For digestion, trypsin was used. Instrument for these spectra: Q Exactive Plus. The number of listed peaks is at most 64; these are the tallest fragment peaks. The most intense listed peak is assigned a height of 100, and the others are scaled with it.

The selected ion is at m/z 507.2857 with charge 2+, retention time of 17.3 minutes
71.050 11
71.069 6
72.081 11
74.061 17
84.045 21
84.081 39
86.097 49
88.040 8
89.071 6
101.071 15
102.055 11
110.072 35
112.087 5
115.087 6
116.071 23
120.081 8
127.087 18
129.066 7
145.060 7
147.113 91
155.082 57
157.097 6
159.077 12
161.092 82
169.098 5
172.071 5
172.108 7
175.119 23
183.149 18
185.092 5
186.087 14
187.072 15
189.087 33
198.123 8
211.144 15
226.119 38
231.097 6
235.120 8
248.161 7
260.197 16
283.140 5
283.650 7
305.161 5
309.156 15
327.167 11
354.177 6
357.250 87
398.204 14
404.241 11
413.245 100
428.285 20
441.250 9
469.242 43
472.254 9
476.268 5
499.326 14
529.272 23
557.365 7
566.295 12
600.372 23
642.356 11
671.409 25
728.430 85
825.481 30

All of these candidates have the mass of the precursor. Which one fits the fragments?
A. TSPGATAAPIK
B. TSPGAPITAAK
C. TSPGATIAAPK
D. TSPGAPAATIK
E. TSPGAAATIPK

Answer A: TSPGATAAPIK. Matched b and y ions stand at 11 for A, 7 for B, 8 for C, 8 for D and 8 for E.

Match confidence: 0.99
Ions assigned: 147.11 = y1; 260.20 = y2; 357.25 = y3; 428.29 = y4; 499.33 = y5; 600.37 = y6; 671.41 = y7; 728.43 = y8; 825.48 = y9; 413.25 = y9++; 189.09 = b2; 404.24 = y9-H2O++; 74.06 = a1; 161.09 = a2; 101.07 = GA-CO internal; 127.09 = PG-CO internal; 129.07 = GA internal; 155.08 = PG internal; 157.10 = SP-CO internal; 169.10 = AP internal; 183.15 = PI-CO internal; 185.09 = SP internal; 211.14 = PI internal; 226.12 = PGA internal; 327.17 = PGAT internal; 398.20 = PGATA internal; 469.24 = PGATAA internal; 84.08 = immonium K-NH3; 86.10 = immonium L/I